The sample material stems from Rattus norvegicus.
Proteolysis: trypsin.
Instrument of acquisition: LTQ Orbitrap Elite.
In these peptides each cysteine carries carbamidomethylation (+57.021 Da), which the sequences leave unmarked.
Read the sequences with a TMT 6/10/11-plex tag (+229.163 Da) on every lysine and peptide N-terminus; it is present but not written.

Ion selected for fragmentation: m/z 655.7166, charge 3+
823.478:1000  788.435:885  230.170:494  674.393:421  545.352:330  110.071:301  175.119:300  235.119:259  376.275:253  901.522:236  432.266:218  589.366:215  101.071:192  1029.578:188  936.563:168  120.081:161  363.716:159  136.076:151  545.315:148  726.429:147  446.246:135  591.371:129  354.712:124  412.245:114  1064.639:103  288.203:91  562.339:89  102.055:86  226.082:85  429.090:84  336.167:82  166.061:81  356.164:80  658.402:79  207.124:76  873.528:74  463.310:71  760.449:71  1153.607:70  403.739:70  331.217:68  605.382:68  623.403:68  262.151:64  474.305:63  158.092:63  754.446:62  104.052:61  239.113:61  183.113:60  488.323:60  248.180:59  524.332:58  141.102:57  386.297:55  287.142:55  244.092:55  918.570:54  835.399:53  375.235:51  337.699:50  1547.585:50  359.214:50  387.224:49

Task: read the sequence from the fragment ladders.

At charge 3+, a precursor m/z of 655.7166 gives a neutral mass of 1964.128 Da.

y series (read from the C-terminus; start 19.018, water plus a proton):
y1 175.119: +156.101 = R
y2 262.151: +87.032 = S
y3 375.235: +113.084 = L/I
y4 488.323: +113.088 = L/I
y5 589.366: +101.043 = T
y6 726.429: +137.063 = H
y7 823.478: +97.049 = P
y8 936.563: +113.085 = L/I
Subtract the last y ion from the whole peptide (MH+): 1028.57 = an unresolved gap

The b series goes from the N-terminus, and its starting value is a proton (1.007):
b1 331.217: +330.210 = T with the terminal +229.16
b2 432.266: +101.049 = T
b3 545.352: +113.086 = L/I
b4 674.393: +129.041 = E
b5 788.435: +114.042 = N
b6 901.522: +113.087 = L/I
b7 1029.578: +128.056 = Q

So the match is TTIENIQLPHTLLSR, and its mass works out to 1964.126 Da. The masses do not tell L from I, so that choice is not read from the ladders.

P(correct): 0.99
Peak identities: immonium Q = 101.071 | immonium E = 102.055 | immonium H = 110.071 | y_1-NH3 = 158.092 | y_1 = 175.119 | int(PH-CO) = 207.124 | int(EN-H2O) = 226.082 | intact tag = 230.170 | int(PH) = 235.119 | int(HT) = 239.113 | int(EN) = 244.092 | y_2 = 262.151 | b_1 = 331.217 | int(PHT) = 336.167 | y_6-H2O++ = 354.712 | y_6++ = 363.716 | y_3 = 375.235 | y_7++ = 412.245 | b_2 = 432.266 | y_4 = 488.323 | b_3 = 545.352 | int(PHTLL) = 562.339 | y_5 = 589.366 | b_4 = 674.393 | y_6 = 726.429 | b_5 = 788.435 | y_7 = 823.478 | a_6 = 873.528 | b_6 = 901.522 | y_8 = 936.563 | b_7 = 1029.578